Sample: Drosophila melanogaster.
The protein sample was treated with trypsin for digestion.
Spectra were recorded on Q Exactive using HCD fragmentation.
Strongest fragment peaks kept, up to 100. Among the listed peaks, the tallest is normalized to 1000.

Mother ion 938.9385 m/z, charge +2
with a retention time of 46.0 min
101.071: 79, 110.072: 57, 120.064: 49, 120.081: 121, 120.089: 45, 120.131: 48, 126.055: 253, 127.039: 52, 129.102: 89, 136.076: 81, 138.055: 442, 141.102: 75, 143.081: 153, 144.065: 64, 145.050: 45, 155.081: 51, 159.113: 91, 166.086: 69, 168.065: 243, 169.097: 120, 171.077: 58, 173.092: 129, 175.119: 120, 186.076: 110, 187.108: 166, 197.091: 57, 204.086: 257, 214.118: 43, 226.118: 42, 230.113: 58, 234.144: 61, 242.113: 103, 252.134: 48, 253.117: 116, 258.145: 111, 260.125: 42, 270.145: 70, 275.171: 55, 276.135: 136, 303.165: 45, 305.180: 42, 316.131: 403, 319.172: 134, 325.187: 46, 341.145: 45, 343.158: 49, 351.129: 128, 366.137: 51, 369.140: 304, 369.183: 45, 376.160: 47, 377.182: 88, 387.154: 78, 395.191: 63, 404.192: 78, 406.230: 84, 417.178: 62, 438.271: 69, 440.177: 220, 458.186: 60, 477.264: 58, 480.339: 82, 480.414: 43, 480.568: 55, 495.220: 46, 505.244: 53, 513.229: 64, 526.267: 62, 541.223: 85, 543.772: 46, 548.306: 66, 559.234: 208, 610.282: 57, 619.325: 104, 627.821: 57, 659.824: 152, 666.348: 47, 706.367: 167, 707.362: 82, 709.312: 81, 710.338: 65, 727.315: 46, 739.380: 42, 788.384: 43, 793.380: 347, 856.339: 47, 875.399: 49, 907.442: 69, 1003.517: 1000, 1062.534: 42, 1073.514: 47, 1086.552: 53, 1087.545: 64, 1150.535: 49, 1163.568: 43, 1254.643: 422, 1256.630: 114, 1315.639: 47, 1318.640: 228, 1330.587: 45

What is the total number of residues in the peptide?
19 residues.

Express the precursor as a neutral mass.
Computed: 1875.862 Da. Method: (m/z − 1.00728) × 2.

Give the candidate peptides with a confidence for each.
[Gln->pyro-Glu]-QSTSATPAM[Oxidation]PISSSNVGSR
Certainty: 99%

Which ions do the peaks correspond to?
175.119 y1
319.172 y3
793.380 y8
1003.517 y10
1150.535 y11
1318.640 y13
659.824 y13++
710.338 y14++
387.154 b4
458.186 b5
559.234 b6
727.315 b8
1086.552 y11-CH4SO
1254.643 y13-CH4SO
627.821 y13-CH4SO++
369.140 b4-H2O
440.177 b5-H2O
541.223 b6-H2O
709.312 b8-H2O
856.339 b9-H2O
171.077 a2
242.113 internal TSA-H2O
252.134 internal ATP-H2O
260.125 internal TSA
270.145 internal ATP
316.131 internal PAM[Oxidation]
417.178 internal TPAM[Oxidation]
526.267 internal PAM[Oxidation]PI
101.071 immonium Q

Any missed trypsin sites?
There are none.

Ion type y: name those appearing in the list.
y1, y3, y8, y10, y11, y13 and y14.

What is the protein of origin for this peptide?
RH03791p (CG4887, Q8SZM4), residues 923 to 941 (not unique: other genes encoding it, 1).

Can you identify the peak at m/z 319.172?
For m/z 319.172, the assignment is y3: the last 3 residues (GSR), charge 1+.